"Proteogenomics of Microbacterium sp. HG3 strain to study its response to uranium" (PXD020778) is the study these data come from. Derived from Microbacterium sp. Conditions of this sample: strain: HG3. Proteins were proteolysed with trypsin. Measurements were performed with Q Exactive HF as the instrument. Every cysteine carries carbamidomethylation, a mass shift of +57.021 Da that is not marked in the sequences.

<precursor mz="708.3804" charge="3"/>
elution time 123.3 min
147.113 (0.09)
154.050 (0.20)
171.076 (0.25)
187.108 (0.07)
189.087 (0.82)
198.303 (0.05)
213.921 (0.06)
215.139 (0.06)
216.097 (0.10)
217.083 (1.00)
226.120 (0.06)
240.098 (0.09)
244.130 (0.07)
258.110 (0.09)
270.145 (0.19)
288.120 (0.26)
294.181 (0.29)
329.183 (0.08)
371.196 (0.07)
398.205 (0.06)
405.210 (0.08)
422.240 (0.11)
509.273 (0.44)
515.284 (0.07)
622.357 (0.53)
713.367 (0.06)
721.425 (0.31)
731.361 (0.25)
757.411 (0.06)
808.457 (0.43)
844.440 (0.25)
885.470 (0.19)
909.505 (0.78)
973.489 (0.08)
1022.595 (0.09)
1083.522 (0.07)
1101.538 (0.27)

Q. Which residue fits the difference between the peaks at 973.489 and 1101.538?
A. The gap is 128.049, which matches glutamine (Q), residue mass 128.059.

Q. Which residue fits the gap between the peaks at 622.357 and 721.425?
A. Observed 99.068, residue mass 99.068, matched to valine (V).

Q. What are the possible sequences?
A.
1. SEATDKVIEQITSVLSQFK	99%

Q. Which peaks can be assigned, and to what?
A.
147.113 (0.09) y1
154.050 (0.20) unknown
171.076 (0.25) unknown
187.108 (0.07) internal-SV
189.087 (0.82) a2
198.303 (0.05) unknown
213.921 (0.06) unknown
215.139 (0.06) internal-IT
216.097 (0.10) internal-SQ
217.083 (1.00) b2
226.120 (0.06) unknown
240.098 (0.09) internal-EQ-H2O
244.130 (0.07) internal-DK
258.110 (0.09) internal-EQ
270.145 (0.19) unknown
288.120 (0.26) b3
294.181 (0.29) y2
329.183 (0.08) internal-LSQ
371.196 (0.07) internal-IEQ
398.205 (0.06) unknown
405.210 (0.08) y3-NH3
422.240 (0.11) y3
509.273 (0.44) y4
515.284 (0.07) unknown
622.357 (0.53) y5
713.367 (0.06) unknown
721.425 (0.31) y6
731.361 (0.25) b7
757.411 (0.06) unknown
808.457 (0.43) y7
844.440 (0.25) b8
885.470 (0.19) unknown
909.505 (0.78) y8
973.489 (0.08) b9
1022.595 (0.09) y9
1083.522 (0.07) b10-H2O
1101.538 (0.27) b10

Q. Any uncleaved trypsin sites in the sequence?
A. 1, located after K6.